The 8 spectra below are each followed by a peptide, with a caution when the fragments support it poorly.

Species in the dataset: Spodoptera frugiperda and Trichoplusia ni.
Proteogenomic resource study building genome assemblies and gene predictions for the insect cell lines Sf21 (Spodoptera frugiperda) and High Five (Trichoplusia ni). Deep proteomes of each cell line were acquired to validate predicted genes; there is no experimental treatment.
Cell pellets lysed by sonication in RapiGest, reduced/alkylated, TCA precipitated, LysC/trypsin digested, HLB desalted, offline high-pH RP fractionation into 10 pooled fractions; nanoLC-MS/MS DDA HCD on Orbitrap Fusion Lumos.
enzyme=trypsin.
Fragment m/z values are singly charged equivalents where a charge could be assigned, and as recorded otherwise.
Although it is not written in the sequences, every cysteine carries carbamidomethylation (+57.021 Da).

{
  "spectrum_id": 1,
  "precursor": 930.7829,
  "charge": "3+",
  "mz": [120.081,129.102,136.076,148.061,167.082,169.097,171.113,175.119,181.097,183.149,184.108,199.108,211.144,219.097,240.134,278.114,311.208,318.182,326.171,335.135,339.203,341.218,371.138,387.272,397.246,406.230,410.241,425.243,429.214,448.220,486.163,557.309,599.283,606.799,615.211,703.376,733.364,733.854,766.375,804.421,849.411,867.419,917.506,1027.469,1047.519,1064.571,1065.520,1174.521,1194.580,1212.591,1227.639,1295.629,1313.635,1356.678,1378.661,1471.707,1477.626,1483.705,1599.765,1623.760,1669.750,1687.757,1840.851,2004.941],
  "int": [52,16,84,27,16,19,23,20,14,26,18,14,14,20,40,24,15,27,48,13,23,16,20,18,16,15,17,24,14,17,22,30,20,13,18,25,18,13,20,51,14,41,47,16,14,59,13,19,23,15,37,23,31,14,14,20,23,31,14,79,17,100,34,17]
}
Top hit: KHEELETPTFTTSIPIDVSENSNAE at M+2, 90%
Ions assigned: 120.08 [immonium F] | 148.06 [y1] | 219.10 [y2] | 326.17 [int(PID)] | 606.80 [b10(2+)] | 766.38 [b6] | 849.41 [b7-H2O] | 867.42 [b7] | 1047.52 [b9-H2O] | 1065.52 [b9] | 1174.52 [y11] | 1194.58 [b10-H2O] | 1212.59 [b10] | 1295.63 [b11-H2O] | 1313.64 [b11] | 1483.71 [b13-H2O] | 2004.94 [y19-H2O]

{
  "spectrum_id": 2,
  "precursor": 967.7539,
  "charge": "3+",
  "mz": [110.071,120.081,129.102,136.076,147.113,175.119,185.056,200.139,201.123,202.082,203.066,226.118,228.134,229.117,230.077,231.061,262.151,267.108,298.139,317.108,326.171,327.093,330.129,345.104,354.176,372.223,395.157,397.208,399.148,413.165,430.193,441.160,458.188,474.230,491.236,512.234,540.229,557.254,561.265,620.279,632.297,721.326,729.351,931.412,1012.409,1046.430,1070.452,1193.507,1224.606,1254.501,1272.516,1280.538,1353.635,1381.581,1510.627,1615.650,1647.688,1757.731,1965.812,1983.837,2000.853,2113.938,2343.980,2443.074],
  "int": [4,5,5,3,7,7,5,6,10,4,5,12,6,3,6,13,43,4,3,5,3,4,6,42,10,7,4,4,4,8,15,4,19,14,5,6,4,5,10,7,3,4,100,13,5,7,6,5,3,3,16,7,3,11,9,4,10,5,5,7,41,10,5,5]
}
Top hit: DN(+0.98)NLVDDIPQQHETSFDSDPASPDSR at M+1, 70%; else DNN(+0.98)LVDDIPQQHETSFDSDPASPDSR at M+1, 15%
Ions assigned (best match): 110.07 [immonium H] | 120.08 [immonium F] | 175.12 [y1] | 200.14 [int(NL-CO)] | 201.12 [int(DI-CO)] | 202.08 [int(N(+0.98)N-CO)] | 203.07 [a2] | 226.12 [int(PQ)] | 228.13 [int(NL)] | 229.12 [int(DI)] | 230.08 [int(N(+0.98)N)] | 231.06 [b2] | 262.15 [y2] | 267.11 [int(HE)] | 317.11 [a3] | 326.17 [int(DIP)] | 327.09 [b3-H2O] | 330.13 [int(VDD)] | 345.10 [b3] | 354.18 [int(PQQ)] | 430.19 [a4] | 441.16 [b4-NH3] | 458.19 [b4] | 474.23 [y4] | 491.24 [int(PQQH)] | 540.23 [b5-NH3] | 557.25 [b5] | 561.27 [y5] | 620.28 [int(PQQHE)] | 632.30 [y6] | 721.33 [int(PQQHET)] | 729.35 [y7] | 931.41 [y9] | 1046.43 [y10] | 1193.51 [y11] | 1280.54 [y12] | 1381.58 [y13] | 1510.63 [y14] | 1647.69 [y15] | 1757.73 [y16-H2O] | 1983.84 [y18-NH3] | 2000.85 [y18] | 2113.94 [y19] | 2343.98 [y21] | 2443.07 [y22]

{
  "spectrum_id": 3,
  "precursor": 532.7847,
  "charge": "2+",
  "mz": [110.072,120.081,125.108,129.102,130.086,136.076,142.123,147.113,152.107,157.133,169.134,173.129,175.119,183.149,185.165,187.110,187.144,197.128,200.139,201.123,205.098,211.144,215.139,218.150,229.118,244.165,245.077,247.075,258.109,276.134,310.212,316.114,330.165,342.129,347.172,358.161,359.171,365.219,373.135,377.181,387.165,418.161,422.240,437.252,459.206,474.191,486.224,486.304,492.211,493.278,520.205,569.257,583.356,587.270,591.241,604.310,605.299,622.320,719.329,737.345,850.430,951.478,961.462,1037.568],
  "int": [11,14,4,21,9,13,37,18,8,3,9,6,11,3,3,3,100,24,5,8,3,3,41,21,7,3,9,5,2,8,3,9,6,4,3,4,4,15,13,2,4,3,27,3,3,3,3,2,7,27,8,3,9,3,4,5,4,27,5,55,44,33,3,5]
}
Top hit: ITIDEAGFAK, 99%
Ions assigned: 120.08 [immonium F] | 129.10 [y1-H2O] | 130.09 [y1-NH3] | 147.11 [y1] | 187.14 [a2] | 197.13 [b2-H2O] | 200.14 [y2-H2O] | 201.12 [y2-NH3] | 205.10 [int(GF)] | 215.14 [b2] | 218.15 [y2] | 229.12 [int(ID)] | 245.08 [int(DE)] | 258.11 [int(EAG)] | 276.13 [int(AGF)] | 310.21 [b3-H2O] | 316.11 [int(DEA)] | 330.17 [int(TID)] | 347.17 [int(AGFA)] | 358.16 [int(IDE)] | 365.22 [y3] | 373.14 [int(DEAG)] | 422.24 [y4] | 459.21 [int(TIDE)] | 493.28 [y5] | 604.31 [y6-H2O] | 605.30 [y6-NH3] | 622.32 [y6] | 719.33 [y7-H2O] | 737.35 [y7] | 850.43 [y8] | 951.48 [y9]

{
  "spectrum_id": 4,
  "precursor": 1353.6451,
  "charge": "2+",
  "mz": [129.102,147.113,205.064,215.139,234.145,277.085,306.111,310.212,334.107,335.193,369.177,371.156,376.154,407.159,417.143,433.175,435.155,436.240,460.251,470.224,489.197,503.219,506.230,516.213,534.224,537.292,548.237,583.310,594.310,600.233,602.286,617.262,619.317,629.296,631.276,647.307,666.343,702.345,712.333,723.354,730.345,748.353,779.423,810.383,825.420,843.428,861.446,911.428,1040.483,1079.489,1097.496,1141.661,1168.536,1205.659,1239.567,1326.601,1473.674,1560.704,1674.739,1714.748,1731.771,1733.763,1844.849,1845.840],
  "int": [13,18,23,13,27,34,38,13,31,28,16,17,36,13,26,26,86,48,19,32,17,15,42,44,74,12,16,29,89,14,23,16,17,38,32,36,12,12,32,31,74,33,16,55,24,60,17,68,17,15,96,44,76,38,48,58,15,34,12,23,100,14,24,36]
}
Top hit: TGM(+15.99)EVLTLLGNSFSAAGETSEGTTTSK at M+1, 99%
Ions assigned: 129.10 [y1-H2O] | 147.11 [y1] | 205.06 [int(GM(+15.99))] | 215.14 [int(LT)] | 234.15 [y2] | 277.09 [int(M(+15.99)E)] | 306.11 [b3] | 334.11 [int(GM(+15.99)E)] | 335.19 [y3] | 371.16 [b4-CH4SO] | 376.15 [int(M(+15.99)EV)] | 407.16 [a4] | 417.14 [b4-H2O] | 433.18 [int(GM(+15.99)EV)] | 435.16 [b4] | 436.24 [y4] | 470.22 [b5-CH4SO] | 506.23 [a5] | 516.21 [b5-H2O] | 534.22 [b5] | 537.29 [y5] | 583.31 [b6-CH4SO] | 594.31 [y6] | 619.32 [a6] | 629.30 [b6-H2O] | 647.31 [b6] | 723.35 [y7] | 730.35 [b7-H2O] | 748.35 [b7] | 810.38 [y8] | 843.43 [b8-H2O] | 861.45 [b8] | 911.43 [y9] | 1040.48 [y10] | 1079.49 [y11-H2O] | 1097.50 [y11] | 1168.54 [y12] | 1239.57 [y13] | 1326.60 [y14] | 1473.67 [y15] | 1560.70 [y16] | 1674.74 [y17] | 1714.75 [y18-NH3] | 1731.77 [y18] | 1844.85 [y19] | 1845.84 [y19 M+1]

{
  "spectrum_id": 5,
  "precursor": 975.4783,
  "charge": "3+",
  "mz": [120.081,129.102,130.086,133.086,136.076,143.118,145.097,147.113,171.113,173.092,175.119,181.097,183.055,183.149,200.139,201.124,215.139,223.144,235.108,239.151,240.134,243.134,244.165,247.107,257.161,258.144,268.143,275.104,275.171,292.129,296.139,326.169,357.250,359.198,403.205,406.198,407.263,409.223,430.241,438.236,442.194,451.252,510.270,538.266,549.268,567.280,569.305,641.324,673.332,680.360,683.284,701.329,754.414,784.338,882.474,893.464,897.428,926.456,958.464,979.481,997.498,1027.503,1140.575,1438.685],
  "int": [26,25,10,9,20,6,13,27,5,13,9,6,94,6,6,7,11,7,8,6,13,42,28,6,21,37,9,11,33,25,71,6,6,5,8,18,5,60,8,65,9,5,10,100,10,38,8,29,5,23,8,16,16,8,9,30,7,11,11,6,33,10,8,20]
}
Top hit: TASNFYDGIVASEVIEHVNN(+0.98)QELFVK, 20%; else TASNFYDGIVASEVIEHVN(+0.98)NQELFVK, 15%; else TASNFYDGIVASEVIEHVNNQ(+0.98)ELFVK, 5%
Ions assigned (best match): 120.08 [immonium F] | 129.10 [y1-H2O] | 130.09 [y1-NH3] | 136.08 [immonium Y] | 145.10 [a2] | 147.11 [y1] | 173.09 [b2] | 893.46 [y15(2+)] | 958.46 [b18-NH3(2+)]

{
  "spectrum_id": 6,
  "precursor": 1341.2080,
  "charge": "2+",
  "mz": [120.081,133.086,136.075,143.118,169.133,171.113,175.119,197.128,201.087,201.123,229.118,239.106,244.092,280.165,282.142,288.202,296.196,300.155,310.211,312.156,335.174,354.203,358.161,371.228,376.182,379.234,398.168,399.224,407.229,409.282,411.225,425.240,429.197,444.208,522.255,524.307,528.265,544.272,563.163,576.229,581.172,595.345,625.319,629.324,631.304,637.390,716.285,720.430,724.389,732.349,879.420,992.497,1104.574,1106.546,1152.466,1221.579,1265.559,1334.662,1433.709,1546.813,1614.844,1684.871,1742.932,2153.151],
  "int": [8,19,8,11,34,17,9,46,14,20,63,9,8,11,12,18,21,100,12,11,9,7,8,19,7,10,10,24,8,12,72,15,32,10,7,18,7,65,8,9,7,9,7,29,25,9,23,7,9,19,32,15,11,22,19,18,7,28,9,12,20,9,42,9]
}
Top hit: VEAVEPVVDPVLVLDNIFTSPANDK at M+1, 99%
From protein: Transcription factor kayak isoform X1 (LOC118275925, A0A9R0DE75)
Ions assigned: 120.08 [immonium F] | 143.12 [int(AV-CO)] | 169.13 [int(PV-CO)] | 171.11 [int(AV)] | 197.13 [int(PV)] | 201.09 [int(EA)] | 201.12 [a2] | 229.12 [b2] | 282.14 [b3-H2O] | 296.20 [int(PVV)] | 300.16 [b3] | 310.21 [int(PVL)] | 312.16 [int(VDP)] | 371.23 [a4] | 376.18 [y3] | 398.17 [int(PAND)] | 399.22 [b4] | 409.28 [int(PVLV)] | 411.23 [int(PVVD)] | 425.24 [int(VEPV)] | 429.20 [int(EAVE)] | 528.27 [b5] | 544.27 [y5] | 625.32 [b6] | 631.30 [y6] | 637.39 [int(PVLVLD)] | 724.39 [b7] | 732.35 [y7] | 879.42 [y8] | 992.50 [y9] | 1106.55 [y10] | 1221.58 [y11] | 1334.66 [y12] | 1546.81 [y14] | 1742.93 [y16] | 2153.15 [y20]

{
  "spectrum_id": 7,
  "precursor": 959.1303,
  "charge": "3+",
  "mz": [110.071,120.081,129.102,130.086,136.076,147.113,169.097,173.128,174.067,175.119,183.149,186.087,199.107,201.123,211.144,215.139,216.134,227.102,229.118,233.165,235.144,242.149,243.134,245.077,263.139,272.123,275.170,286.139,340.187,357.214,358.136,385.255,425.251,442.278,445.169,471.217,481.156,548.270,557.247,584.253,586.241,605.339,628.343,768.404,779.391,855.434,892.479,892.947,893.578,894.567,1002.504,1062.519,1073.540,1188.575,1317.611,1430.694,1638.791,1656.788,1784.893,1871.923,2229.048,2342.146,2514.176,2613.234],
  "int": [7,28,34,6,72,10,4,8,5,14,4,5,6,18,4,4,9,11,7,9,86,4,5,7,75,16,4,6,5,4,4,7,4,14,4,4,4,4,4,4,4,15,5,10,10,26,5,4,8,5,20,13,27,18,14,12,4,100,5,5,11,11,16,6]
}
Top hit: VYVGDLGN(+0.98)NASKPELEDAFSYYGPLR, 50%; else VYVGDLGNN(+0.98)ASKPELEDAFSYYGPLR, 45%
The site of the modification is ambiguous.
From protein: Serine/arginine-rich splicing factor 7 isoform X1 (LOC118265454, A0A9R0CZ01)
Ions assigned (best match): 120.08 [immonium F] | 136.08 [immonium Y] | 175.12 [y1] | 183.15 [int(PL-CO)] | 186.09 [int(NA)] | 199.11 [int(PE-CO)] | 201.12 [int(DL-CO)] | 211.14 [int(PL)] | 215.14 [int(EL-CO)] | 216.13 [int(SK)] | 227.10 [int(PE)] | 229.12 [int(DL)] | 235.14 [a2] | 243.13 [int(EL)] | 245.08 [int(ED)] | 263.14 [b2] | 272.12 [int(VGD)] | 286.14 [int(GDL)] | 340.19 [int(PEL)] | 358.14 [int(GN(+0.98)NA)] | 385.26 [y3] | 425.25 [y4-NH3] | 442.28 [y4] | 584.25 [int(PELED)] | 605.34 [y5] | 768.40 [y6] | 855.43 [y7] | 892.95 [y15(2+)] | 1002.50 [y8] | 1073.54 [y9] | 1188.58 [y10] | 1317.61 [y11] | 1430.69 [y12] | 1638.79 [y14-H2O] | 1656.79 [y14] | 1784.89 [y15] | 1871.92 [y16] | 2229.05 [y20] | 2342.15 [y21] | 2514.18 [y23] | 2613.23 [y24]

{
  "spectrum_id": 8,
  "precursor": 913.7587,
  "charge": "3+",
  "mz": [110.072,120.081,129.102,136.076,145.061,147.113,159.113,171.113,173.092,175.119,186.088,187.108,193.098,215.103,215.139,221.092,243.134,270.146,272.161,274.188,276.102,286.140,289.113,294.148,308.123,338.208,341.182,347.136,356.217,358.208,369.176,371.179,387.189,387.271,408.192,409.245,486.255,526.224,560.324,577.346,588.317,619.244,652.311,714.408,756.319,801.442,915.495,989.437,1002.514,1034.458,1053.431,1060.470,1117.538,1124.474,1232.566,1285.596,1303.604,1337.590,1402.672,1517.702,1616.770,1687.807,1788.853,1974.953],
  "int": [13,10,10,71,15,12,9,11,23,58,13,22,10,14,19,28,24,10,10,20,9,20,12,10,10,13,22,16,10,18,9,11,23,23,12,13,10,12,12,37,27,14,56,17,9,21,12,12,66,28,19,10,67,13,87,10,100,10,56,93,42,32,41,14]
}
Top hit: YGSGSGQQSVTAVDVADDSNSHW(+3.99)LVR, 90%
From protein: SFRICE_015383 (LOC118262287, A0A2H1VUB8)
Ions assigned: 110.07 [immonium H] | 136.08 [immonium Y] | 145.06 [int(GS)] | 159.11 [int(SV-CO)] | 171.11 [int(AV)] | 173.09 [int(TA)] | 175.12 [y1] | 186.09 [int(GQ)] | 187.11 [int(SV)] | 193.10 [a2] | 215.10 [int(VD)] | 221.09 [b2] | 272.16 [int(VTA)] | 274.19 [y2] | 286.14 [int(AVD)] | 289.11 [int(SNS)] | 308.12 [b3] | 347.14 [b4-H2O] | 387.19 [int(TAVD)] | 387.27 [y3] | 560.32 [y4-NH3] | 577.35 [y4] | 619.24 [b7-H2O] | 652.31 [y11(2+)] | 714.41 [y5] | 801.44 [y6] | 1002.51 [y8] | 1034.46 [b11-H2O] | 1117.54 [y9] | 1232.57 [y10] | 1285.60 [y11-H2O] | 1303.60 [y11] | 1337.59 [b14] | 1402.67 [y12] | 1517.70 [y13] | 1616.77 [y14] | 1687.81 [y15] | 1788.85 [y16] | 1974.95 [y18]